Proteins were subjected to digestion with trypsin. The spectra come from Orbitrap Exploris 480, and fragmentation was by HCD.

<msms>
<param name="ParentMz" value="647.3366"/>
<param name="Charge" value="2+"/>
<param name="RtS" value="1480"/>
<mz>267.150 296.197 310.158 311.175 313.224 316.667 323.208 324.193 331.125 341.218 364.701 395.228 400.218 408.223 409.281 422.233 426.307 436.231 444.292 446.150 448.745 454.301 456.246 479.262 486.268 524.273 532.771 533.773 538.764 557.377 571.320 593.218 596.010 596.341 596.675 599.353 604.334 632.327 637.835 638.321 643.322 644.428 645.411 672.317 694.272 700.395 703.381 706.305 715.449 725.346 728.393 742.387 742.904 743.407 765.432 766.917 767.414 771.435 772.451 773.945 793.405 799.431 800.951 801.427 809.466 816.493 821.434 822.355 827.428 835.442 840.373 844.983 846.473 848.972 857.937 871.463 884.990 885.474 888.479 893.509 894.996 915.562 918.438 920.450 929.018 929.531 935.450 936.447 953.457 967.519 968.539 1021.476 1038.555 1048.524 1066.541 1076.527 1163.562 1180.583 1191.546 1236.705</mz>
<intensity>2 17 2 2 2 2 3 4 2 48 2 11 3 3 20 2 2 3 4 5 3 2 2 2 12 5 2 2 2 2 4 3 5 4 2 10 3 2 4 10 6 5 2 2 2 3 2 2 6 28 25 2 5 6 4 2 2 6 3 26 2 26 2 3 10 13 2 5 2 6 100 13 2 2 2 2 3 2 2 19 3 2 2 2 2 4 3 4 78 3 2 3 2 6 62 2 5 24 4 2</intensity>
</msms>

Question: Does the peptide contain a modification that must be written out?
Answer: No, none to report.

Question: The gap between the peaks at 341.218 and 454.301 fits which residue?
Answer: The step is 113.083; leucine or isoleucine (L/I) has residue mass 113.084 and matches it.

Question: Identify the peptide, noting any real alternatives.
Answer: INLLDSNEFTK (confidence 99%)

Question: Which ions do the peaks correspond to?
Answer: 313.224 [a3], 323.208 [b3-H2O], 324.193 [b3-NH3], 331.125 [int. SNE], 341.218 [b3], 395.228 [y3], 426.307 [a4], 446.150 [int. DSNE], 454.301 [b4], 456.246 [int. NLLD], 524.273 [y4], 533.773 [y9^2+], 725.346 [y6], 822.355 [y7-H2O], 840.373 [y7], 935.450 [y8-H2O], 936.447 [y8-H2O M+1], 953.457 [y8], 1048.524 [y9-H2O], 1066.541 [y9], 1163.562 [y10-NH3], 1180.583 [y10]
Looks chimeric with: RTLDLEAPAAPGRPSHVTASIGLVR/4 at m/z 646.86, with 444.292 [y4], 486.268 [b4], 557.377 [y5], 599.353 [b5], 715.449 [y7], 728.393 [b6], 799.431 [b7], 816.493 [y8], 915.562 [y9], 967.519 [b9], 1038.555 [b10], 1236.705 [y12]